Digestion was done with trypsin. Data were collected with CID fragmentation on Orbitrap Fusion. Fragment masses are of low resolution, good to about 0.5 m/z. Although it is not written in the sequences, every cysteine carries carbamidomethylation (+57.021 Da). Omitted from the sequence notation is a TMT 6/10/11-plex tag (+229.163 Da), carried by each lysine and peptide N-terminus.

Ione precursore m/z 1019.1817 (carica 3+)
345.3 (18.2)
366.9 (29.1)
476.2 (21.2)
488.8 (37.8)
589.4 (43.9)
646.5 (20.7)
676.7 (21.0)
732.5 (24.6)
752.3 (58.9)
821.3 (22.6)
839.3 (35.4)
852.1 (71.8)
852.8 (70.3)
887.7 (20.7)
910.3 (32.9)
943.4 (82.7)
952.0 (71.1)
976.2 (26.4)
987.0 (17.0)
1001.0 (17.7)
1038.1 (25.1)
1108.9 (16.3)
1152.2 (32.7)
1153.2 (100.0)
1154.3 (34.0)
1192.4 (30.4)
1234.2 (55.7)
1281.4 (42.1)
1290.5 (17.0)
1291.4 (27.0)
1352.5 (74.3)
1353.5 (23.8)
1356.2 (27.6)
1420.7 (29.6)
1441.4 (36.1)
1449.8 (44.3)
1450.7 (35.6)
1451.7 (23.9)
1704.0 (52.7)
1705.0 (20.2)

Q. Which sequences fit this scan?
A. DMLYSAQDQAPSVEVTDEDTVKR [99%]

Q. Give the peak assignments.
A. y4 at 732.5 | y4++ at 366.9 | y6 at 976.2 | y6++ at 488.8 | y8 at 1192.4 | y9 at 1291.4 | y9++ at 646.5 | y10 at 1420.7 | y13 at 1704.0 | y13++ at 852.1 | y14++ at 887.7 | y15++ at 952.0 | y18++ at 1108.9 | y19++ at 1152.2 | y20++ at 1234.2 | y21++ at 1290.5 | y22++ at 1356.2 | b1 at 345.3 | b2 at 476.2 | b3 at 589.4 | b4 at 752.3 | b5 at 839.3 | b6 at 910.3 | b9 at 1281.4 | b10 at 1352.5 | b10++ at 676.7 | b22++ at 1441.4 | b5-H2O at 821.3 | b10 13C at 1353.5 | y13 13C at 1705.0

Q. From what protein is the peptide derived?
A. Solute carrier family 53 member 1 (XPR1, Q9UBH6), residues 27 to 49.

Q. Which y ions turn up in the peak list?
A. y4, y6, y8, y9, y10, y13, y14, y15, y18, y19, y20, y21 and y22.

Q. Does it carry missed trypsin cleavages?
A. 1, namely after K22.